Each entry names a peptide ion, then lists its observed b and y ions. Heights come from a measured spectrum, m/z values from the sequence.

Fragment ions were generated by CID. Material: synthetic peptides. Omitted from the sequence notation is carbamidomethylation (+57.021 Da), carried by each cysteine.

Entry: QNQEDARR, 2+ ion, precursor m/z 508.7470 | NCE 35
888.428 (7) "y7"
842.375 (4) "b7"
774.385 (14) "y6"
686.274 (2) "b6"
646.327 (4) "y5"
517.284 (1) "y4"
500.210 (100) "b4"
402.257 (3) "y3"
387.696 (4) "y6^2"
371.167 (5) "b3"
331.220 (2) "y2"
259.146 (2) "y4^2"
243.109 (34) "b2"
175.119 (6) "y1"

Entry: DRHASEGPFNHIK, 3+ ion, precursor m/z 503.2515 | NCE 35
1111.492 (5) "b10"
1099.553 (1) "y10"
1028.516 (4) "y9"
997.449 (1) "b9"
941.484 (8) "y8"
850.380 (2) "b8"
812.441 (39) "y7"
755.420 (47) "y6"
753.327 (41) "b7"
696.306 (61) "b6"
681.321 (87) "b12^2"
658.367 (30) "y5"
624.779 (86) "b11^2"
567.263 (19) "b5"
556.249 (16) "b10^2"
550.280 (14) "y10^2"
514.762 (8) "y9^2"
511.299 (21) "y4"
499.228 (1) "b9^2"
480.231 (40) "b4"
471.246 (80) "y8^2"
425.694 (24) "b8^2"
409.194 (53) "b3"
406.724 (95) "y7^2"
397.256 (16) "y3"
378.214 (100) "y6^2"
377.167 (63) "b7^2"
348.657 (36) "b6^2"
329.687 (5) "y5^2"
284.135 (53) "b5^2"
272.135 (9) "b2"
260.197 (17) "y2"
256.153 (14) "y4^2"
240.619 (13) "b4^2"
205.101 (1) "b3^2"
199.132 (7) "y3^2"
147.113 (10) "y1"

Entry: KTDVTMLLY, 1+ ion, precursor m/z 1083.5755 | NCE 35
955.480 (1) "y8"
902.502 (100) "b8"
854.433 (1) "y7"
789.417 (37) "b7"
739.406 (1) "y6"
676.333 (8) "b6"
640.337 (2) "y5"
545.293 (5) "b5"
539.290 (2) "y4"
444.245 (3) "b4"
408.249 (1) "y3"
345.177 (1) "b3"

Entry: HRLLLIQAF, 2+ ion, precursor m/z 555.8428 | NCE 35
973.619 (1) "y8"
945.599 (32) "b8"
874.562 (9) "b7"
817.518 (3) "y7"
746.504 (21) "b6"
704.434 (1) "y6"
633.419 (10) "b5"
591.350 (3) "y5"
520.335 (11) "b4"
487.313 (1) "y8^2"
478.266 (6) "y4"
473.303 (100) "b8^2"
437.785 (50) "b7^2"
407.251 (3) "b3"
373.755 (4) "b6^2"
365.182 (5) "y3"
317.213 (1) "b5^2"
294.167 (5) "b2"
237.123 (4) "y2"
166.086 (18) "y1"

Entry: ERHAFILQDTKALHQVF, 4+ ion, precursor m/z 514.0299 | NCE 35
1299.706 (1) "y11"
1211.617 (1) "b10"
1186.621 (1) "y10"
1110.569 (1) "b9"
1058.563 (1) "y9"
995.542 (1) "b8"
962.531 (1) "y16^2"
944.513 (1) "b16^2"
943.536 (1) "y8"
884.481 (1) "y15^2"
867.484 (8) "b7"
842.488 (1) "y7"
830.950 (8) "b14^2"
815.951 (2) "y14^2"
780.433 (12) "y13^2"
762.420 (5) "b13^2"
754.399 (17) "b6"
714.393 (12) "y6"
706.898 (39) "y12^2"
705.878 (4) "b12^2"
670.359 (4) "b11^2"
650.356 (25) "y11^2"
643.356 (3) "y5"
642.023 (9) "y16^3"
641.315 (19) "b5"
606.312 (9) "b10^2"
593.814 (7) "y10^2"
589.990 (1) "y15^3"
555.788 (100) "b9^2"
554.302 (64) "b14^3"
544.303 (2) "y14^3"
530.272 (7) "y4"
520.624 (1) "y13^3"
498.275 (18) "b8^2"
494.247 (18) "b4"
472.272 (69) "y8^2"
471.601 (4) "y12^3"
447.242 (1) "b11^3"
434.245 (24) "b7^2"
433.907 (1) "y11^3"
423.210 (12) "b3"
421.748 (5) "y7^2"
404.544 (5) "b10^3"
396.212 (1) "y10^3"
393.213 (5) "y3"
377.703 (19) "b6^2"
370.861 (1) "b9^3"
357.700 (9) "y6^2"
353.526 (1) "y9^3"
332.519 (2) "b8^3"
322.182 (2) "y5^2"
321.161 (17) "b5^2"
315.184 (1) "y8^3"
289.833 (1) "b7^3"
286.151 (2) "b2"
281.501 (1) "y7^3"
265.155 (9) "y2"
252.138 (1) "b6^3"
247.627 (5) "b4^2"
214.443 (1) "b5^3"
212.109 (2) "b3^2"
166.086 (9) "y1"

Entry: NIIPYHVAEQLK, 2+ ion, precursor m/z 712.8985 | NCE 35
1310.747 (1) "y11"
1278.684 (2) "b11"
1197.663 (9) "y10"
1165.600 (2) "b10"
1084.579 (100) "y9"
1037.542 (4) "b9"
987.526 (2) "y8"
908.499 (1) "b8"
837.462 (3) "b7"
824.462 (5) "y7"
738.393 (2) "b6"
687.404 (6) "y6"
655.877 (10) "y11^2"
639.846 (2) "b11^2"
601.334 (1) "b5"
599.335 (49) "y10^2"
588.335 (6) "y5"
583.304 (3) "b10^2"
542.793 (36) "y9^2"
519.274 (1) "b9^2"
517.298 (1) "y4"
494.267 (1) "y8^2"
454.753 (1) "b8^2"
438.271 (1) "b4"
419.235 (1) "b7^2"
412.735 (3) "y7^2"
388.255 (2) "y3"
344.205 (1) "y6^2"
341.218 (18) "b3"
260.197 (1) "y2"
228.134 (10) "b2"

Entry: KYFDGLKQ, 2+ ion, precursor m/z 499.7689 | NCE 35
870.436 (86) "y7"
852.461 (100) "b7"
724.366 (52) "b6"
707.372 (59) "y6"
611.282 (3) "b5"
560.304 (13) "y5"
554.261 (48) "b4"
445.277 (40) "y4"
439.234 (6) "b3"
435.721 (6) "y7^2"
388.255 (2) "y3"
362.687 (1) "b6^2"
354.190 (1) "y6^2"
306.145 (1) "b5^2"
292.166 (8) "b2"
275.171 (21) "y2"
223.142 (1) "y4^2"
147.076 (14) "y1"

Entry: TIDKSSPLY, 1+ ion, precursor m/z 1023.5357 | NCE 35
922.488 (1) "y8"
842.462 (67) "b8"
809.404 (55) "y7"
729.378 (6) "b7"
694.377 (28) "y6"
632.325 (100) "b6"
566.282 (2) "y5"
545.293 (31) "b5"
479.250 (10) "y4"
458.261 (19) "b4"
392.218 (9) "y3"
330.166 (6) "b3"
295.165 (2) "y2"

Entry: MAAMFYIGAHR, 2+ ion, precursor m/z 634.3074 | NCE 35
1136.567 (4) "y10"
1093.496 (12) "b10"
1065.530 (20) "y9"
994.493 (25) "y8"
956.437 (5) "b9"
885.400 (5) "b8"
863.452 (99) "y7"
828.378 (14) "b7"
716.384 (100) "y6"
715.294 (18) "b6"
568.787 (21) "y10^2"
553.320 (55) "y5"
552.231 (15) "b5"
547.252 (1) "b10^2"
533.269 (69) "y9^2"
497.750 (23) "y8^2"
440.236 (75) "y4"
432.230 (8) "y7^2"
405.162 (9) "b4"
383.215 (13) "y3"
358.696 (2) "y6^2"
312.178 (12) "y2"
277.164 (1) "y5^2"
274.122 (38) "b3"
203.085 (7) "b2"

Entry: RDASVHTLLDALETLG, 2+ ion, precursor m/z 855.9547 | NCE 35
1554.801 (1) "y15"
1522.786 (1) "b14"
1439.774 (2) "y14"
1421.738 (7) "b13"
1368.737 (1) "y13"
1292.696 (13) "b12"
1281.705 (1) "y12"
1182.636 (8) "y11"
1179.612 (11) "b11"
1108.575 (26) "b10"
1045.578 (2) "y10"
993.548 (23) "b9"
944.530 (1) "y9"
880.464 (18) "b8"
831.446 (6) "y8"
818.439 (64) "b15^2"
777.904 (1) "y15^2"
767.379 (10) "b7"
761.897 (100) "b14^2"
720.391 (7) "y14^2"
718.362 (2) "y7"
711.373 (76) "b13^2"
666.332 (15) "b6"
646.852 (24) "b12^2"
641.356 (1) "y12^2"
603.335 (2) "y6"
590.309 (32) "b11^2"
554.791 (14) "b10^2"
532.298 (2) "y5"
529.273 (11) "b5"
497.277 (3) "b9^2"
440.735 (3) "b8^2"
430.204 (1) "b4"
419.214 (2) "y4"
343.172 (1) "b3"
290.171 (1) "y3"
272.135 (2) "b2"